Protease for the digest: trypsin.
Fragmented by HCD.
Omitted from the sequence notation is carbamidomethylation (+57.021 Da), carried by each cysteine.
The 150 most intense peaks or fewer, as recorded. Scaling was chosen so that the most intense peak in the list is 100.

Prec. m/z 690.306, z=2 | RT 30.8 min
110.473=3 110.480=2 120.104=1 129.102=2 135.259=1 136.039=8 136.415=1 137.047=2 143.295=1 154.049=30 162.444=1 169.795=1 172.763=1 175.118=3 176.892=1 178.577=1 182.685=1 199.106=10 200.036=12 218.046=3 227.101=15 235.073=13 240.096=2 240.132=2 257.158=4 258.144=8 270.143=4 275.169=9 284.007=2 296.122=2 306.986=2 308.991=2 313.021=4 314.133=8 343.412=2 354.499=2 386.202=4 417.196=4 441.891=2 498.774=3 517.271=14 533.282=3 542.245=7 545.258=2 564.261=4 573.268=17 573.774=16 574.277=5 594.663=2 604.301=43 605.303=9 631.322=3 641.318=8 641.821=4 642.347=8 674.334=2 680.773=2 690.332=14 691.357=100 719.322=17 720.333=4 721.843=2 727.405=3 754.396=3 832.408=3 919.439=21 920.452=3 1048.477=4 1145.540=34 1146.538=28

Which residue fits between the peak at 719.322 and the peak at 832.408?
The peaks are 113.086 apart, matching leucine or isoleucine (L/I) with residue mass 113.084.

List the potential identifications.
SM(+15.99)PESLDSPTSGR 99%

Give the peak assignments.
y1 = 175.118, y5 = 517.271, y6 = 604.301, y7 = 719.322, y8 = 832.408, y9 = 919.439, y10 = 1048.477, y11 = 1145.540, y11++ = 573.268, b2 = 235.073, y11-H2O++ = 564.261, internal PT = 199.106, internal PE = 227.101, internal PES-H2O = 296.122, internal PES = 314.133, internal PESLD = 542.245, y11++ 13C = 573.774, y11++ 13C2 = 574.277, y6 13C = 605.303, y11 13C = 1146.538

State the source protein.
PDZ and LIM domain protein 5 (PDLIM5, Q96HC4), residues 325 to 337.

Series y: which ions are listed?
y1, y5, y6, y7, y8, y9, y10 and y11.